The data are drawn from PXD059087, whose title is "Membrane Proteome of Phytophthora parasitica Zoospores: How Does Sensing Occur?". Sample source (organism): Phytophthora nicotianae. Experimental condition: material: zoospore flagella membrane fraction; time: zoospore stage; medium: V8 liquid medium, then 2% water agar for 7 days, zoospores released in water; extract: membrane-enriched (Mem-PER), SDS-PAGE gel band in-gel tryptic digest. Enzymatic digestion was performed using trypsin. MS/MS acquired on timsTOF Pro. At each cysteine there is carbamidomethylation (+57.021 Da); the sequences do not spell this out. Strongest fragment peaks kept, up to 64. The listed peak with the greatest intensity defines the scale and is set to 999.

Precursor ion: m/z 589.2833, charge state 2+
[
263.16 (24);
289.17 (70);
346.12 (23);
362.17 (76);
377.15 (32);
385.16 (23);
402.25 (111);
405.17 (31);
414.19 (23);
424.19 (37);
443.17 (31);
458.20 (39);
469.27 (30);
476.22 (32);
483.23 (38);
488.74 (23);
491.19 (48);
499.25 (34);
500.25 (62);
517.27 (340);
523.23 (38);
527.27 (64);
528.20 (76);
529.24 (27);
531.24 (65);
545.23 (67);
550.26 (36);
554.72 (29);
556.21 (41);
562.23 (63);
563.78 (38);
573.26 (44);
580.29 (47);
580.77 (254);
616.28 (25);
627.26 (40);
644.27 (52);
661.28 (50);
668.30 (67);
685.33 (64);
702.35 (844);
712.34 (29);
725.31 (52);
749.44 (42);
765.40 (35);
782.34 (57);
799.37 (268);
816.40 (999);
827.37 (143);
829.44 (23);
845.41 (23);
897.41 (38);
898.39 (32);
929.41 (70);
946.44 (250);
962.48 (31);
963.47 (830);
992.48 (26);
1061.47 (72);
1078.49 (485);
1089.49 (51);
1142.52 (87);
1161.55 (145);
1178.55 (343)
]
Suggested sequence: VDFNNADLNR, near certain
Formula: C49H76N16O18 | Precursor error: -0.3 ppm | Share of listed intensity explained: 69% | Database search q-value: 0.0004 | Source protein: Hsp70-Hsp90 organising protein (AM588_10003564, W2GQV5) | Species: Phytophthora nicotianae | Precursor neutral mass: 1176.552 Da | Residues whose order the peaks leave open: N5-A6, N9-R10
Ion assignments: 816.40 (y7) | 702.35 (y6) | 963.47 (y8) | 1078.49 (y9) | 517.27 (y4) | 799.37 (y7-NH3) | 580.77 (p-NH3++) | 946.44 (y8-NH3) | 402.25 (y3) | 362.17 (b3) | 1061.47 (y9-NH3) | 289.17 (y2) | 531.24 (y9-NH3++) | 685.33 (y6-NH3) | 500.25 (y4-NH3) | 644.27 (b6-NH3) | 491.19 (int(DFNN)) | 580.29 (p-H2O++) | 458.20 (b4-H2O) | 377.15 (int(DFN)) | 476.22 (b4)